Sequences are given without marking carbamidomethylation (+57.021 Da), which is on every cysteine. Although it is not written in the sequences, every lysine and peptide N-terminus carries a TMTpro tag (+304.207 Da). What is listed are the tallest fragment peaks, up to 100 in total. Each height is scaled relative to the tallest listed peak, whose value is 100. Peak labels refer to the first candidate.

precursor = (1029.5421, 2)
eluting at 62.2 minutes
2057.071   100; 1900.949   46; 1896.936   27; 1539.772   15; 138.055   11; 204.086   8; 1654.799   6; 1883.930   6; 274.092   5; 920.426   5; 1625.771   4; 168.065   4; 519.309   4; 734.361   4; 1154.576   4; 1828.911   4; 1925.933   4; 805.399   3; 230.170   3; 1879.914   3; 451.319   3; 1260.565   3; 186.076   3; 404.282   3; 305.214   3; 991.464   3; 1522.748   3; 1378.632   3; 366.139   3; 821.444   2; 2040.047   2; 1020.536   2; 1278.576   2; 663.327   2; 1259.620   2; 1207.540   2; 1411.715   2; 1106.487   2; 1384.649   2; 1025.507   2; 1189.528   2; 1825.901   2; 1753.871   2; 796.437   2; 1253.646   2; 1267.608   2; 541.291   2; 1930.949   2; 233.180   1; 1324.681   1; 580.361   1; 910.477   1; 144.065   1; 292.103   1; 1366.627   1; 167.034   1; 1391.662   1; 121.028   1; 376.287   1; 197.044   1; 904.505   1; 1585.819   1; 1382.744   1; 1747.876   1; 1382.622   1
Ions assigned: y1+ +K = 451.319 | y7+ = 1154.576 | y8+ +V = 1253.646 | y9+ +A = 1324.681 | y10+ +S = 1411.715 | y11+ +Q = 1539.772 | y12+ +D = 1654.799 | b1+ +V = 404.282 | b2+ +D = 519.309 | b6+ = 904.505 | b9+ +GFE[Cation:Na] = 1259.620 | y11-NH3+ = 1522.748 | a1+ = 376.287 | parent-H2O++ = 1020.536 | intact tag = 305.214
Sequence: VDQSAVGFEYQGK plus a sodium ion in place of a proton (+21.982 Da), site not determined
Conf.: weak
Observed mass: 2057.070 Da

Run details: The specimen is from Rattus norvegicus. Sample details: material: hippocampus; time: young adult (8 weeks old at start); tmt mix: ethanol gavage and water gavage rats; fraction: 24. Peptides were generated by digestion with trypsin. Mass spectrometer used: Q Exactive HF.